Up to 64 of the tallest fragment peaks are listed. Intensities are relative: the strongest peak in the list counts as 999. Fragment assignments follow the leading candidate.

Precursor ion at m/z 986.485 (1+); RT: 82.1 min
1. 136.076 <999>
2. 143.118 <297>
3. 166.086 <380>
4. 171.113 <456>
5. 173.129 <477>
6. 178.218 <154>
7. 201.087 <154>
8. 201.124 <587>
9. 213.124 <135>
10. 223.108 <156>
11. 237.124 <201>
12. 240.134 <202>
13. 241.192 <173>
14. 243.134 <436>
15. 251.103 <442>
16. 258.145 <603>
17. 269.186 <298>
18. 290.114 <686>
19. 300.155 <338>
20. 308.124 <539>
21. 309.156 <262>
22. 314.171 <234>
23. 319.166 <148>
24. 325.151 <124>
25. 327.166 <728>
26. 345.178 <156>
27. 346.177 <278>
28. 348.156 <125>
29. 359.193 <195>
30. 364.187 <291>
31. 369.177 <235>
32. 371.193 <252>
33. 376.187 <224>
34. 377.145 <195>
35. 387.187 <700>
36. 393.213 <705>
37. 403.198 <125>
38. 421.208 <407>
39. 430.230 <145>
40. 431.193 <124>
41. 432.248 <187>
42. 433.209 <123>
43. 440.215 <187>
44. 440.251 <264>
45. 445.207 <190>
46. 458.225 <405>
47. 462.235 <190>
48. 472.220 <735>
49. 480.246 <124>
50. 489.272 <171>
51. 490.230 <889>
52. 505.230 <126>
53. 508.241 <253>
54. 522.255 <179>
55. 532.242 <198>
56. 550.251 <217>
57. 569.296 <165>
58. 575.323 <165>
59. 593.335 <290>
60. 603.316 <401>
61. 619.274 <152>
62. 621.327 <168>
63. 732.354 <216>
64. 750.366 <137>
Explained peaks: 166.086 = y1+ | 237.124 = y2+ | 201.124 = b2+ | 364.187 = b3+ | 508.241 = b5+ | 621.327 = b6+ | 750.366 = b7+ | 348.156 = y3-H2O+ | 433.209 = b4-H2O+ | 490.230 = b5-H2O+ | 603.316 = b6-H2O+ | 732.354 = b7-H2O+ | 173.129 = a2+ | 480.246 = a5+ | 240.134 = internal SGL-H2O | 258.145 = internal SGL | 290.114 = internal YSG-H2O | 300.155 = internal GLE | 308.124 = internal YSG | 314.171 = internal LEA | 371.193 = internal GLEA | 387.187 = internal SGLE | 421.208 = internal IYSG | 136.076 = Imm-Y
Candidate peptides:
#1 SIYSGLEAF - 98%
Molecular formula: C46H67N9O15; Bond coverage: 6 of 8; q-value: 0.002; Stretches of unproven order: S1-I2, S4-G5

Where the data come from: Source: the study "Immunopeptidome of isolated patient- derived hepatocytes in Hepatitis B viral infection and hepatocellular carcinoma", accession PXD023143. Organism(s): Homo sapiens. Conditions of this sample: extract: HLA-I bound peptides (immunoprecipitation). Protease: none. Instrument: Orbitrap Fusion Lumos; fragmentation: HCD.